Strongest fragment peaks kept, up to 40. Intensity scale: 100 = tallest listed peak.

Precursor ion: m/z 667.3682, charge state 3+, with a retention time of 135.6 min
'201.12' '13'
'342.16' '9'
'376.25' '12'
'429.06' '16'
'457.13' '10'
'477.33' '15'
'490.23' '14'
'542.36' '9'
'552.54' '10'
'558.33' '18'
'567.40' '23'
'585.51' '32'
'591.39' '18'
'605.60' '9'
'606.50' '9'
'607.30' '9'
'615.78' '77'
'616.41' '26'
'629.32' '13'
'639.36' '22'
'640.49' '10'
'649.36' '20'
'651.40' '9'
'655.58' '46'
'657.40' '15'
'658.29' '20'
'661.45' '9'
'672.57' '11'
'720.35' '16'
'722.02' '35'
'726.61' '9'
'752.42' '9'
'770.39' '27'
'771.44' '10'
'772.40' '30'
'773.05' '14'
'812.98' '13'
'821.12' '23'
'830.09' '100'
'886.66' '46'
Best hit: DLLDTVLPHLYNETK[TMT6plex]
P(correct): 99%
Modified residues: a TMT 6/10/11-plex tag on K15 | Elemental formula: C88[13C]4H147N20[15N]O28 | Calculated monoisotopic mass: 1999.0829 Da | Mass error: -0.1 ppm | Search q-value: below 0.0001 | Source protein: Cullin-associated NEDD8-dissociated protein 1 (CAND1, Q86VP6) | Precursor neutral mass: 1999.083 Da
Peaks accounted for:
  201.12 a2
  342.16 b3
  376.25 y1
  457.13 b4
  477.33 y2
  558.33 b5 or y7-H2O++
  567.40 y7++
  606.50 y3
  615.78 y8++
  629.32 a6 or y14+++
  639.36 b6-H2O
  640.49 b6-H2O 13C
  657.40 b6
  661.45 precursor-H2O+++
  672.57 y9++
  720.35 y4
  722.02 y10++
  752.42 b7-H2O
  770.39 b7
  771.44 b7 13C
  772.40 y11++
  812.98 b14++
  821.12 y12-H2O++
  830.09 y12++
  886.66 y13++

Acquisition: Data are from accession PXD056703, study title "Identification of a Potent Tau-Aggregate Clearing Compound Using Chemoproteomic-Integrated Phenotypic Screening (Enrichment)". This sample is of Homo sapiens origin. Experimental condition: strain: SH-SY5Y; material: cell lysate; extract: streptavidin enrichment of probe-labelled proteins. Peptides were generated by digestion with trypsin. MS/MS on Orbitrap Fusion Lumos, fragmentation by CID. Low-resolution MS/MS; allow 0.5 m/z on fragment masses.